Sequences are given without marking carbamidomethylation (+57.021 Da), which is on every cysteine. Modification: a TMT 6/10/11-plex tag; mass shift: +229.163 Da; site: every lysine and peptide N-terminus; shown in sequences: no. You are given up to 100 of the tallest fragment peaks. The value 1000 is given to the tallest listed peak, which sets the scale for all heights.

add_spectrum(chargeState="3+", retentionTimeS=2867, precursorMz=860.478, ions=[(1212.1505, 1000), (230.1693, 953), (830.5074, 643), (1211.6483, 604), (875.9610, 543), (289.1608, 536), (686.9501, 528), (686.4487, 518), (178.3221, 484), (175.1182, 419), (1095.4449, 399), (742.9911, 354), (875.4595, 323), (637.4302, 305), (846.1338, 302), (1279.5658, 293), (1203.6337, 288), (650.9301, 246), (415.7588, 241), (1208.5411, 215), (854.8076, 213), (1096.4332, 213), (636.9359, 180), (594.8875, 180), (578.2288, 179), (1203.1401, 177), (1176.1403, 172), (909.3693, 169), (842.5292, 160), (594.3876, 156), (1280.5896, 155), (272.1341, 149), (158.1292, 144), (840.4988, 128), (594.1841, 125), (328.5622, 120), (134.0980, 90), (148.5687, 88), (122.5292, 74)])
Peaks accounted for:
y1 175.1182
y2 289.1608
y4 578.2288
y7 909.3693
y8 1095.4449
y9 1208.5411
y10 1279.5658
y12 2+ 875.4595
b4 830.5074
b4 2+ 415.7588
b5 2+ 594.3876
b6 2+ 650.9301
b7 2+ 686.4487
b8 2+ 742.9911
b15 2+ 1203.1401
y2-NH3 272.1341
precursor-NH3 3+ 854.8076
tag ion 230.1693
b5 2+ M+1 594.8875
b7 2+ M+1 686.9501
y12 2+ M+1 875.9610
b15 2+ M+1 1203.6337
Sequences that fit:
* AKGDKIAIWTTECENR (99%)
Modifications: only the fixed ones; Molecular formula: C104[13C]12H190N27[15N]3O33S; Intensity explained: 64%; Bond coverage: 9 of 15; Precursor neutral mass: 2578.412 Da

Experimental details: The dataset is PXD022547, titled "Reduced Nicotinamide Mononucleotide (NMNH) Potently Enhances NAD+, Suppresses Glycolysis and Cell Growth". Taxon: Homo sapiens. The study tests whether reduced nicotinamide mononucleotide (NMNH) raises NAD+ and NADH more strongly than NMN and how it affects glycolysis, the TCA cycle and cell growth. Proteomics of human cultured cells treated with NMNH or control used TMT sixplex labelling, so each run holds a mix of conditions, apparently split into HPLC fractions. Sample details: material: cultured cells. The protease used was trypsin. Instrument: Orbitrap Fusion Lumos, HCD.